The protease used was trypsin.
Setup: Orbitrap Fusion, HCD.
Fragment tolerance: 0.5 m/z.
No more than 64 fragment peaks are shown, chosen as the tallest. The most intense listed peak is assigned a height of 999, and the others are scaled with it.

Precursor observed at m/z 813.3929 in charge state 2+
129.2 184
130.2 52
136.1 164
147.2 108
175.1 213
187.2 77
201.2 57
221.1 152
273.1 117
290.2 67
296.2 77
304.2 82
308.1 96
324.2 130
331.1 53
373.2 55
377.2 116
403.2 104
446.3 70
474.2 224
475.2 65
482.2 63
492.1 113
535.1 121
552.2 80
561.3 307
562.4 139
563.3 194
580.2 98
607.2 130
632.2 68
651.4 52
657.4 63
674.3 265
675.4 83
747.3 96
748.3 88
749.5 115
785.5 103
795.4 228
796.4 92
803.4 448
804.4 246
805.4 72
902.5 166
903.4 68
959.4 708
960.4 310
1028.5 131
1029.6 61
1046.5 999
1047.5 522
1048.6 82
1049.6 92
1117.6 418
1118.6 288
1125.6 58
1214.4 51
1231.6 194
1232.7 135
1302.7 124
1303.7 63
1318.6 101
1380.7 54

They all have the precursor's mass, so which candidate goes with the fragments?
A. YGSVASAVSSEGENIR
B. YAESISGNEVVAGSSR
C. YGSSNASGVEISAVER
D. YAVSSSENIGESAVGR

Candidate C. Looking at matched b and y ions, we get 6 for A, 6 for B, 16 for C and 5 for D.

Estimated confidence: 99%
Ion assignments: 175.1 is y1; 304.2 is y2; 403.2 is y3; 474.2 is y4; 561.3 is y5; 674.3 is y6; 803.4 is y7; 902.5 is y8; 959.4 is y9; 1046.5 is y10; 1117.6 is y11; 1231.6 is y12; 1318.6 is y13; 221.1 is b2; 308.1 is b3; 580.2 is b6; 657.4 is y6-NH3; 1028.5 is y10-H2O; 607.2 is y12-H2O^2; 290.2 is b3-H2O; 377.2 is b4-H2O; 492.1 is b5-NH3; 563.3 is b6-NH3; 552.2 is a6; 475.2 is y4+i; 562.4 is y5+i; 675.4 is y6+i; 903.4 is y8+i; 960.4 is y9+i; 1029.6 is y10-H2O+i; 1047.5 is y10+i; 1118.6 is y11+i; 1232.7 is y12+i